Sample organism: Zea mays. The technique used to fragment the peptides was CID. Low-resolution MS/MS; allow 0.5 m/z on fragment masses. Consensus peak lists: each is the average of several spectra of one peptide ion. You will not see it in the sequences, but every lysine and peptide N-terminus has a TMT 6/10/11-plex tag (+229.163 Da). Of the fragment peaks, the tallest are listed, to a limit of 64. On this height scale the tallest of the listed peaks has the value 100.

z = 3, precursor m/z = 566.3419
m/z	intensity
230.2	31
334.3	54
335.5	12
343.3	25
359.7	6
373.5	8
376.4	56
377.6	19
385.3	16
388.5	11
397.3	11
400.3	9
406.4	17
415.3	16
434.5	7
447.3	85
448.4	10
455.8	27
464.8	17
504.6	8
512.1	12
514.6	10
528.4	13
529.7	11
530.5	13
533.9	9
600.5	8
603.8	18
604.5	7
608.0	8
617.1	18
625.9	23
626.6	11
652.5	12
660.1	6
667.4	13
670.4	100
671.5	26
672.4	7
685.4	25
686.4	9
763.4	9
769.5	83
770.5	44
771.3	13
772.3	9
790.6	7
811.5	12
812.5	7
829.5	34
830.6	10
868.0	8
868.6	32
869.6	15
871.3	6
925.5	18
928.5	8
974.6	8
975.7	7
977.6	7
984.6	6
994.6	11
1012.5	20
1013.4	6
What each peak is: 376.4 = y1; 447.3 = y2; 685.4 = y4; 829.5 = y6; 415.3 = y6²⁺; 928.5 = y7; 464.8 = y7²⁺; 514.6 = y8²⁺; 400.3 = b2; 528.4 = b4; 670.4 = b6; 769.5 = b7; 385.3 = b7²⁺; 868.6 = b8; 925.5 = b9; 1012.5 = b10; 625.9 = b12²⁺; 667.4 = y4-H2O; 994.6 = b10-H2O; 617.1 = b12-H2O²⁺; 343.3 = y4²⁺ or y8³⁺; 652.5 = b13-H2O²⁺ or b6-H2O; 448.4 = y2 isotope; 671.5 = b6 isotope; 686.4 = y4 isotope; 770.5 = b7 isotope; 830.6 = y6 isotope; 869.6 = b8 isotope; 1013.4 = b10 isotope
Best match: AVGAAAVVGSHTAK [confident, 99%]
Modified residues: only the fixed ones | Calculated monoisotopic mass: 1696.0037 Da | Backbone bonds with an ion: 9 of 13